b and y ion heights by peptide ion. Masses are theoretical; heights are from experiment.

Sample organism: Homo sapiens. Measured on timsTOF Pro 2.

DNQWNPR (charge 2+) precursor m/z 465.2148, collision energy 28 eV
230.077	21	b2
272.172	76	y2
358.136	22	b3
386.215	100	y3
544.215	6	b4
572.294	96	y4
658.258	6	b5
700.353	55	y5
814.395	12	y6

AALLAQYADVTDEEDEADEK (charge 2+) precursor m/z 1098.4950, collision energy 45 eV
256.166	46	b3
276.155	74	y2
369.250	51	b4
391.182	51	y3
440.287	71	b5
462.219	49	y4
568.345	53	b6
591.262	36	y5
706.289	27	y6
731.409	100	b7
802.446	82	b8
835.332	11	y7
917.473	29	b9
964.374	41	y8
1016.541	16	b10
1079.401	23	y9
1180.449	55	y10
1279.517	11	y11
1394.544	27	y12
1465.581	11	y13

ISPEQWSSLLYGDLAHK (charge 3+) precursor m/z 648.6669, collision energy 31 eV
234.650	37	y4++
284.172	35	y2
355.209	17	y3
402.206	31	y7++
458.748	40	y8++
468.293	30	y4
555.277	19	b5
583.320	9	y5
602.322	40	y11++
640.341	64	y6
695.362	56	y12++
741.357	38	b6
759.391	32	y13++
803.405	100	y7
823.912	38	y14++
828.389	8	b7
872.439	44	y15++
899.444	38	b16++
915.421	18	b8
915.955	27	y16++
916.489	23	y8
1028.505	8	b9
1029.573	30	y9

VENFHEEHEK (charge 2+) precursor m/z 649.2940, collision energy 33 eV
229.118	95	b2
276.155	66	y2
343.161	58	b3
413.214	43	y3
490.230	51	b4
542.257	41	y4
627.289	32	b5
671.299	21	y5
756.331	48	b6
808.358	100	y6
885.374	44	b7
955.427	39	y7
1022.433	55	b8
1069.470	25	y8
1151.475	21	b9
1198.512	38	y9